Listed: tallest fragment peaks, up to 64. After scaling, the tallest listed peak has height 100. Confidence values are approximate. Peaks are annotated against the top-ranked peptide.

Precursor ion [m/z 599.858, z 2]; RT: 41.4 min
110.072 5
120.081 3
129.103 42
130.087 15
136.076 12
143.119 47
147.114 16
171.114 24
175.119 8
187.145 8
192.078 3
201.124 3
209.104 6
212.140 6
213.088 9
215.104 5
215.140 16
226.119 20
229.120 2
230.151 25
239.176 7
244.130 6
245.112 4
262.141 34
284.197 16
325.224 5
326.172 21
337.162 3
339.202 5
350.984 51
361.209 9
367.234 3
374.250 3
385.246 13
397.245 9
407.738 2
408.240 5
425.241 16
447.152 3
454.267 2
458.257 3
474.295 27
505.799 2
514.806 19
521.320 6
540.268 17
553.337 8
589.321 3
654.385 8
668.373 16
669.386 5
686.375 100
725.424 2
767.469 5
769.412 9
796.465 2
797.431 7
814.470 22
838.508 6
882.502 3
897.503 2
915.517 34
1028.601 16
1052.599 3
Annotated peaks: y_1 +K at 147.114, y_2 +D at 262.141, y_3 +V at 361.209, y_4 +L at 474.295, y_5 +D at 589.321, y_6 +P at 686.375, y_7 +K at 814.470, y_7²⁺ at 407.738, y_8 +T at 915.517, y_9 +L at 1028.601, y_9²⁺ at 514.806, b_2 +GI at 171.114, b_3 +L at 284.197, b_4 +T at 385.246, b_7 +KPD at 725.424, b_8 +L at 838.508, b_10 +VD at 1052.599, y_1-H2O at 129.103, y_1-NH3 at 130.087, y_2-H2O at 244.130, y_2-NH3 at 245.112, y_7-H2O at 796.465, y_8-H2O at 897.503, y_9-H2O²⁺ at 505.799, b_4-H2O at 367.234, a_2 at 143.119, internal LT-CO at 187.145, internal DL-CO at 201.124, internal TK-H2O at 212.140, internal PD at 213.088, internal VD at 215.104, internal LT at 215.140, internal DL at 229.120, internal TK at 230.151, internal PDL at 326.172, internal PDLV at 425.241, internal KPDL at 454.267, internal PDLVD at 540.268
First choice: GILTKPDLVDK
Match probability: 99%
Calculated mass: 1197.6969 Da
Bonds covered: 9 of 10
Protein: Interferon-induced GTP-binding protein Mx1 (MX1, P20591)
Location: 244-254
Protein's organism: Homo sapiens
Observed mass: 1197.701 Da
Order not shown by the fragments: G1-I2

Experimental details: Sample source (organism): Homo sapiens. Fragmented by HCD.